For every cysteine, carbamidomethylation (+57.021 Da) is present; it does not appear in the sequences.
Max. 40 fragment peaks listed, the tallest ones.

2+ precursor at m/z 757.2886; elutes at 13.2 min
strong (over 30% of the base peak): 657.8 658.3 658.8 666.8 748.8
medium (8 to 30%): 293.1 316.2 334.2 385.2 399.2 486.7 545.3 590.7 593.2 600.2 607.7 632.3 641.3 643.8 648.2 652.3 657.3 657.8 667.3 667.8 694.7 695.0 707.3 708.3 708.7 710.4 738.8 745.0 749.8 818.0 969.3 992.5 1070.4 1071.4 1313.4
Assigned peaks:
707.3 → y6
969.3 → y8 +DM[+15.9949]
1070.4 → y9 +T
1313.4 → y11 +DQ
657.3 → y11^2
316.2 → b3 +SLD
545.3 → b5 +QT
666.8 → b12^2
293.1 → y2-H2O
632.3 → a6
1071.4 → y9+i
Hits:
- SLDQTDM[+15.9949]HGDSEY 99%
Modified residues: oxidation on M7
Formula: C60H88N16O28S
Theoretical neutral mass: 1512.5675 Da
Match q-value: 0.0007
Protein match: Calreticulin (CALR, P27797)
Taxon: Homo sapiens
Neutral mass: 1512.563 Da
Cleavage: one end was not made by the enzyme

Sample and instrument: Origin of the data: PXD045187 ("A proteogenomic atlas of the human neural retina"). Source species: Homo sapiens. Experimental condition: material: neural retina; clinical group: healthy (no visual impairment). Protease: chymotrypsin. Instrument = timsTOF Pro 2. Expect fragment mass errors of up to 0.5 m/z.